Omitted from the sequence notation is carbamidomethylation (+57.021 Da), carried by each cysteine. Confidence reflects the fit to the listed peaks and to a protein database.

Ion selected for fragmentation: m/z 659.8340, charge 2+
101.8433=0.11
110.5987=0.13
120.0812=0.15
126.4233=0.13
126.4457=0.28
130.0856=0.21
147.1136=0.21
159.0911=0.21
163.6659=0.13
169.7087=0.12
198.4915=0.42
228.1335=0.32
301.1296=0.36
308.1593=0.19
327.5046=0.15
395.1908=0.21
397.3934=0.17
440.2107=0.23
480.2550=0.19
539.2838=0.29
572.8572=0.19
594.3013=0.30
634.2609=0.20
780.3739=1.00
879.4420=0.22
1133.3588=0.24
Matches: {"(-17.03)-QTLNVWNWFK": "99%"}
Chemical formula: C65H87N15O15; Calculated mass: 1317.6506 Da; Precursor error: +2.2 ppm; Share of listed intensity explained: 61%; Species: Sordaria macrospora
Annotated peaks: 780.3739 [y5], 301.1296 [int(WN)], 228.1335 [int(LN)], 594.3013 [y4], 539.2838 [b5], 440.2107 [b4], 879.4420 [y6], 130.0856 [y1-NH3], 159.0911 [imm. W], 147.1136 [y1], 480.2550 [y3], 308.1593 [b3-H2O], 120.0812 [imm. F]

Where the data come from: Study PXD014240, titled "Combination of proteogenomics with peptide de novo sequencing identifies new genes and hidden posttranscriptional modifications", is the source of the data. organism=Sordaria macrospora. Enzyme: trypsin.